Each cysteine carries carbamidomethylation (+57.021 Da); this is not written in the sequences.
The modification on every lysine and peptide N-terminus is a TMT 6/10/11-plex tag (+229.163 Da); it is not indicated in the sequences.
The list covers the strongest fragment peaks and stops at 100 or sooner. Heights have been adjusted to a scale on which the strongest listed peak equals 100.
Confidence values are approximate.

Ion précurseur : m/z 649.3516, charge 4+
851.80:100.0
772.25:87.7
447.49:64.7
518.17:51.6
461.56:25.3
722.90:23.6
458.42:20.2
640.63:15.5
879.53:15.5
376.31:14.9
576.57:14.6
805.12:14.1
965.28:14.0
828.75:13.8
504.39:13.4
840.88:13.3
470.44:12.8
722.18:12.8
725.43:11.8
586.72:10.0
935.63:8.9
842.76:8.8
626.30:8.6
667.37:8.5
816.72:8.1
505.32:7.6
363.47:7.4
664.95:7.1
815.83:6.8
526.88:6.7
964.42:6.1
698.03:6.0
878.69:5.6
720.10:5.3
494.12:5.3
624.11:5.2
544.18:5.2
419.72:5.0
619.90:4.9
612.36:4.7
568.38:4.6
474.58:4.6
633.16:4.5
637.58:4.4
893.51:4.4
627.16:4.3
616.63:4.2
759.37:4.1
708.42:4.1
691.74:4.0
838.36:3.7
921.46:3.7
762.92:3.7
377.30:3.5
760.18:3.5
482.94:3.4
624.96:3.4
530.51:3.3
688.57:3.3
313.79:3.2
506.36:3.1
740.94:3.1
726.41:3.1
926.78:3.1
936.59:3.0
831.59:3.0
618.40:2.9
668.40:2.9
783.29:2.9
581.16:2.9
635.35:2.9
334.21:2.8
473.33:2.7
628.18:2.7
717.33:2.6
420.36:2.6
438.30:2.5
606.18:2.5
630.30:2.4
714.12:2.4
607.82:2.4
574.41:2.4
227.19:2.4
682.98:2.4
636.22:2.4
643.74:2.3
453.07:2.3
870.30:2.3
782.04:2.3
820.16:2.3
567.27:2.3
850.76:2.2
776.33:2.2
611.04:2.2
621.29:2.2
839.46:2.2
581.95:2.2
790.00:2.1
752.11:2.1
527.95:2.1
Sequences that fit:
  NPNAVLTLVDDNLAPEYQK with a sodium ion in place of a proton (+21.982 Da); the site is not settled: 90%
From protein: Ras GTPase-activating-like protein IQGAP2 (IQGAP2, Q13576)
Protein's organism: Homo sapiens
Neutral mass: 2593.377 Da
Identified fragments:
376.31,y1
377.30,y1 iso1
447.49,y5(2+)
470.44,b7(2+)
504.39,y2
576.57,b9(2+)
626.30,b4
627.16,b4 iso1
667.37,y3
668.40,y3 iso1
722.18,y10(2+)
725.43,b5
726.41,b5 iso1
772.25,y11(2+)
828.75,y12(2+)
851.80,b14(2+)
893.51,y5
935.63,y14(2+)

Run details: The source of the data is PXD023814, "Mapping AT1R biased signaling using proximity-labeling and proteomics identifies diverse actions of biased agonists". Organism: Homo sapiens. The sample: material: cells (streptavidin-enriched proximity-labeled proteins); genotype: doxycycline-inducible AT1R-APEX overexpression; extract: biotin-streptavidin enrichment; method: TMT multiplexed labeling, Orbitrap. The sample was digested using trypsin. Fragmentation | CID. The fragment scans are low resolution (about ±0.5 m/z).